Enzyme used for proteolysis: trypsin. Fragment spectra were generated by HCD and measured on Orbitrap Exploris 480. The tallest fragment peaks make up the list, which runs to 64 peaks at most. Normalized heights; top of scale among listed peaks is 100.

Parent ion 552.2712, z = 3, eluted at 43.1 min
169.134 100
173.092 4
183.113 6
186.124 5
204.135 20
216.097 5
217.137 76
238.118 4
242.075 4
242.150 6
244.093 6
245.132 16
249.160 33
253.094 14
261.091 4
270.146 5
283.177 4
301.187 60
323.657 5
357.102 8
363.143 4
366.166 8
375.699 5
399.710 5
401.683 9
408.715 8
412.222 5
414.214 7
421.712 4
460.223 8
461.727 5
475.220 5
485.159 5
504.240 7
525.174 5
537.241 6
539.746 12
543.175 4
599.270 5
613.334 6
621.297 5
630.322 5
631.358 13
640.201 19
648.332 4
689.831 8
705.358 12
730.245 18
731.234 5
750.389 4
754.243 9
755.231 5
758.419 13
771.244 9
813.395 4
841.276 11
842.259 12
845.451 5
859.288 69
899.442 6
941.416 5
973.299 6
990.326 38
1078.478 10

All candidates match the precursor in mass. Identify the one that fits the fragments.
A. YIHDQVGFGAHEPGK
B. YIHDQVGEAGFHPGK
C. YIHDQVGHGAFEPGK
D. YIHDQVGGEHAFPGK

YIHDQVGHGAFEPGK, labeled C. Matching the b and y ions to the spectrum gives 8 for A, 8 for B, 11 for C and 8 for D.

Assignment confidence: very high
Identified fragments: 186.124 (y2-H2O) | 204.135 (y2) | 249.160 (a2) | 283.177 (y3-H2O) | 301.187 (y3) | 412.222 (y4-H2O) | 414.214 (b3) | 421.712 (y8++) | 460.223 (y13+++) | 504.240 (b9++) | 621.297 (y12++) | 630.322 (y6-H2O) | 648.332 (y6) | 689.831 (y13++) | 705.358 (y7) | 813.395 (b7) | 899.442 (y9)